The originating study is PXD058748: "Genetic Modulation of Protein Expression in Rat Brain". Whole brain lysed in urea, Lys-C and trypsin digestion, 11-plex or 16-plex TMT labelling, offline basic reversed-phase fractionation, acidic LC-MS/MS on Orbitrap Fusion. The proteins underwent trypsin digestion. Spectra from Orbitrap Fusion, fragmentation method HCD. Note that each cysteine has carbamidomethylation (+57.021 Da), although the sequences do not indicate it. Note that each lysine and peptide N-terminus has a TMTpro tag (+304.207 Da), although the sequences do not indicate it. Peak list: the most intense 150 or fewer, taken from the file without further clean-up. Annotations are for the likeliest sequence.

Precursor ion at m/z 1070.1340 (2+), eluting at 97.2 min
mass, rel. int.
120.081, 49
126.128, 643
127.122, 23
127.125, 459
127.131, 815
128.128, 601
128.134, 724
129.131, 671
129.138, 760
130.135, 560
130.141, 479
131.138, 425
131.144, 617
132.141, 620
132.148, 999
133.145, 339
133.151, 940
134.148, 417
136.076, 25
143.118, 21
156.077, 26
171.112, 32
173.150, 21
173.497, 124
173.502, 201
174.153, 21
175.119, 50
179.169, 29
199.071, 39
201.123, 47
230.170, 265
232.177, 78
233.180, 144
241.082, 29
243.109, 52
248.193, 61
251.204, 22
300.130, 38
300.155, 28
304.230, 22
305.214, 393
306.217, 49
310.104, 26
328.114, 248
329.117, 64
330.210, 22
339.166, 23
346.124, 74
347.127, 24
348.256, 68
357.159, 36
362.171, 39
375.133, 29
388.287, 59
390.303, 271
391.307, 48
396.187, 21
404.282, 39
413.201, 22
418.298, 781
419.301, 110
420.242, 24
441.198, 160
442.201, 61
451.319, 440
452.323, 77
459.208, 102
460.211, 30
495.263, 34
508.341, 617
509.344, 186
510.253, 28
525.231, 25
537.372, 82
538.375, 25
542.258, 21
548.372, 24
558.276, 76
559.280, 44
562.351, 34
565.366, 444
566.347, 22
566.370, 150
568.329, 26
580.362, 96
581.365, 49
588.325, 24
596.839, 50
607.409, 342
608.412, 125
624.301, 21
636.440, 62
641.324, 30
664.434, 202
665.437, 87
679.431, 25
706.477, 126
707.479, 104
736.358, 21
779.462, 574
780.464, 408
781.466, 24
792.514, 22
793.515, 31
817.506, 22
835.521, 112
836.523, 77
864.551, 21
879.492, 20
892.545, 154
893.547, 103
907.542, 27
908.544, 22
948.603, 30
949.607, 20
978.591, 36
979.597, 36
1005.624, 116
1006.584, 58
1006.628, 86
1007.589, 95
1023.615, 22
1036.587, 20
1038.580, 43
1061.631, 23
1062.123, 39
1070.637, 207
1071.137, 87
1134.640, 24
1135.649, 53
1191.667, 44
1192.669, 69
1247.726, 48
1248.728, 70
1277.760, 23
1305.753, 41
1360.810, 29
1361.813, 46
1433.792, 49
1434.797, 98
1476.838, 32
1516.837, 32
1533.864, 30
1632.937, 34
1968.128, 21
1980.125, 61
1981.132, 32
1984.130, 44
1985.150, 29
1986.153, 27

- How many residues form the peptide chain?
  Peptide length = 14 residues.

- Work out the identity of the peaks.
  120.081 immonium F | 126.128 reporter ion | 127.122 reporter ion | 127.125 reporter ion | 127.131 reporter ion | 128.128 reporter ion | 128.134 reporter ion | 129.131 reporter ion | 129.138 reporter ion | 130.135 reporter ion | 130.141 reporter ion | 131.138 reporter ion | 131.144 reporter ion | 132.141 reporter ion | 132.148 reporter ion | 133.145 reporter ion | 133.151 reporter ion | 134.148 reporter ion | 143.118 int GL-CO | 171.112 int GL | 243.109 int NQ | 300.130 int NQG | 300.155 int GLE | 305.214 intact tag | 306.217 intact tag M+1 | 362.171 int FVD | 390.303 a1 | 391.307 a1 M+1 | 418.298 b1 | 419.301 b1 M+1 | 451.319 y1 | 452.323 y1 M+1 | 508.341 y2 | 509.344 y2 M+1 | 537.372 a2 | 538.375 a2 M+1 | 565.366 b2 | 566.370 b2 M+1 | 607.409 y3 | 608.412 y3 M+1 | 636.440 a3 | 664.434 b3 | 665.437 b3 M+1 | 706.477 y4 | 707.479 y4 M+1 | 779.462 b4 | 780.464 b4 M+1 | 781.466 b4 M+2 | 817.506 y5-H2O | 835.521 y5 | 836.523 y5 M+1 | 864.551 a5 | 892.545 b5 | 893.547 b5 M+1 | 948.603 y6 | 949.607 y6 M+1 | 978.591 a6 | 979.597 a6 M+1 | 1005.624 y7 | 1006.584 b6 | 1006.628 y7 M+1 | 1061.631 p-NH3(2+) | 1062.123 p-NH3(2+) M+1 | 1134.640 b7 | 1191.667 b8 | 1247.726 y9 | 1248.728 y9 M+1 | 1360.810 y10 | 1361.813 y10 M+1 | 1433.792 b10

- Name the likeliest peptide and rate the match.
  LFVDINQGLEVVGK (99%)

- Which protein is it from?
  Inter alpha-trypsin inhibitor, heavy chain 4 (Itih4, F7EYF5), residues 769 to 782.

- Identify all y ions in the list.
  y1, y2, y3, y4, y5, y6, y7, y9 and y10.

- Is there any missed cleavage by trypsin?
  Zero.